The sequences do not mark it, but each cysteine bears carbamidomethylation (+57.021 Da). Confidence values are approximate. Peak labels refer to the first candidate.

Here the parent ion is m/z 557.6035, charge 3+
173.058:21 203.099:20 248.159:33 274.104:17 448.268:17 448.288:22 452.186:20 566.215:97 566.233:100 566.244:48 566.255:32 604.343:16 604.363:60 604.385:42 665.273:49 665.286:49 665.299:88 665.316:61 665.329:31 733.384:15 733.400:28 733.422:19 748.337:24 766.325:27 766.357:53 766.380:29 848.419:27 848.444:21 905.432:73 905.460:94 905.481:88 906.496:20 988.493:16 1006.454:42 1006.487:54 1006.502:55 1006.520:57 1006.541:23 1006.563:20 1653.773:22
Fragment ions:
m/z 248.159: y2
m/z 448.268: y4
m/z 604.363: y6
m/z 733.400: y7
m/z 848.444: y8
m/z 905.460: y9
m/z 1006.502: y10
m/z 452.186: b4
m/z 566.233: b5
m/z 665.299: b6
m/z 766.357: b7
m/z 988.493: y10-H2O
m/z 748.337: b7-H2O
m/z 274.104: internal-TGD
Assignment: HDQANVTGDEGVTVTK
Match probability: 0.99
Formula: C68H111N21O28 | Calculated monoisotopic mass: 1669.7907 Da | Explained intensity: 38% | From protein: Late embryogenesis abundant protein D-34-like (LOC107914741, A0ABM3AM38) | Organism: Gossypium hirsutum | Residues the ladder does not order: H1-A4, G11-V12, T13-V14, T15-K16

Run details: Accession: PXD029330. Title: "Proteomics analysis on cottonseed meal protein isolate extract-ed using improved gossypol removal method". Derived from Gossypium hirsutum. The study developed an alkaline extraction with an acidified ethanol gossypol-removal step to make a cottonseed meal protein isolate fit for human food. Label-free shotgun proteomics compared the isolate before and after gossypol removal, with three biological replicates each. Digestibility fractions from an in vitro pepsin and trypsin/chymotrypsin assay were also profiled. Recorded for this sample: material: cottonseed meal protein isolate; treatment: gossypol removal (phosphoric acid in ethanol). Protease: trypsin. Acquisition instrument: TripleTOF 6600.